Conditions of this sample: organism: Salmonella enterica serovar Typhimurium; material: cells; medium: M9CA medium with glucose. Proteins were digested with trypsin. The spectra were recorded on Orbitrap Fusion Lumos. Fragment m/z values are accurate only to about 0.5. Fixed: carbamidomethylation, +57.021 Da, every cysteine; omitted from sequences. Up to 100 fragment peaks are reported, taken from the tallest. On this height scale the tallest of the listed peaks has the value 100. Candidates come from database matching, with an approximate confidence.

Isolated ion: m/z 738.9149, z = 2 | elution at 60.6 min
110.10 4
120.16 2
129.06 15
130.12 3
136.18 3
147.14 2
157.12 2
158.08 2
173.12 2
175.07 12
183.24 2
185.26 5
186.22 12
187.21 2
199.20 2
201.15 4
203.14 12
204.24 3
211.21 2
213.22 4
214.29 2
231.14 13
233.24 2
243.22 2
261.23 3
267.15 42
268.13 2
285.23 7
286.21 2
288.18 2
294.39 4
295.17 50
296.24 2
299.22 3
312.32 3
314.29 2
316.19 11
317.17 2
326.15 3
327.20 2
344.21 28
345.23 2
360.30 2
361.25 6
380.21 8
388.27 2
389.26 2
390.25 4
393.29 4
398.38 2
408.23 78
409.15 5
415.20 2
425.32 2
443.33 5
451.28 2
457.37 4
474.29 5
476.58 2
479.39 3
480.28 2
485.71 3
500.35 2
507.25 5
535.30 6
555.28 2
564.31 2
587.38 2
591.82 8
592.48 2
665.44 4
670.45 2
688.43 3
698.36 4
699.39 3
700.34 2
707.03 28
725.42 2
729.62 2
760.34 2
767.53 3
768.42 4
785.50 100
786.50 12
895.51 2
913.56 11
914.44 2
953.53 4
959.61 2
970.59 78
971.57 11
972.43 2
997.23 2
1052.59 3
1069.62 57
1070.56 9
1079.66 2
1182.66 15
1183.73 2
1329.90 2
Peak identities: 175.07 (y(1) +R); 361.25 (y(3) +GE); 474.29 (y(4) +L); 587.38 (y(5) +I); 688.43 (y(6) +T); 785.50 (y(7) +P); 393.29 (y(7)++); 913.56 (y(8) +K); 970.59 (y(9) +G); 1069.62 (y(10) +V); 535.30 (y(10)++); 1182.66 (y(11) +I); 665.44 (y(12)++ +F); 295.17 (b(2) +M(ox)F); 408.23 (b(3) +I); 507.25 (b(4) +V); 344.21 (y(3)-NH3); 767.53 (y(7)-H2O); 768.42 (y(7)-NH3); 953.53 (y(9)-NH3); 1052.59 (y(10)-NH3); 390.25 (b(3)-H2O); 267.15 (a(2)); 380.21 (a(3)); 409.15 (b(3) iso1); 786.50 (y(7) iso1); 914.44 (y(8) iso1); 971.57 (y(9) iso1); 1070.56 (y(10) iso1); 1183.73 (y(11) iso1)
Best candidate: M(ox)FIVGKPTILGER (99%)
Formula: C67H113N17O18S
Error: -1.2 ppm
Observed mass: 1475.815 Da
Residues the ladder does not order: G11-E12